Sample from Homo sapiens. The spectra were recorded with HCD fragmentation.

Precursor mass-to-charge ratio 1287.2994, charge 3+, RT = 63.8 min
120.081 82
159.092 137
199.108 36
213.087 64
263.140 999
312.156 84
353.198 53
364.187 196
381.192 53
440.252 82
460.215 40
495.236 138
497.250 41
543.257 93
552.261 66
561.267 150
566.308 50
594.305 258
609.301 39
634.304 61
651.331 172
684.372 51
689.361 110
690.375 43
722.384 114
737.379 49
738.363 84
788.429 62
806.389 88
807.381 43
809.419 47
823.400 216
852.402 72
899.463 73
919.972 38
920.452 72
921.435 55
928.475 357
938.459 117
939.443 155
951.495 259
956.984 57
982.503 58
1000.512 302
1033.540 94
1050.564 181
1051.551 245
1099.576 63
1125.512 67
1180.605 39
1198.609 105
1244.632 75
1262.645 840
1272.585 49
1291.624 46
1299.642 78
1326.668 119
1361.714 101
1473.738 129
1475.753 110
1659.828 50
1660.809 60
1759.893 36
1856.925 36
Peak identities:
mz,ion
263.140,y2
364.187,y3
823.400,y7
951.495,y8
1050.564,y9
1262.645,y11
1361.714,y12
1475.753,y13
928.475,y16²⁺
956.984,y17²⁺
722.384,b8
809.419,b9
938.459,b10
1051.551,b11
1198.609,b12
1326.668,b13
1473.738,b14
1659.828,b15
561.267,y5-H2O
1244.632,y11-H2O
920.452,b10-H2O
921.435,b10-NH3
1033.540,b11-H2O
1180.605,b12-H2O
199.108,internal PT
213.087,internal PD
312.156,internal VPD
381.192,internal PPW
440.252,internal PDVK
495.236,internal PPWN
497.250,internal PWNV
594.305,internal PPWNV
684.372,internal PDVKPF
120.081,imm. F
159.092,imm. W
Likeliest peptide: LGPTGPQASELFQFWSGGSGPPWNVPDVKPFSQTPF
Chance of being right: 99%
Monoisotopic mass: 3858.8682 Da
Share of listed intensity explained: 72%
Bonds covered: 18 of 35
From protein: Transcriptional enhancer factor TEF-4 (TEAD2, Q15562)
Protein positions: 150-185
Neutral mass: 3858.876 Da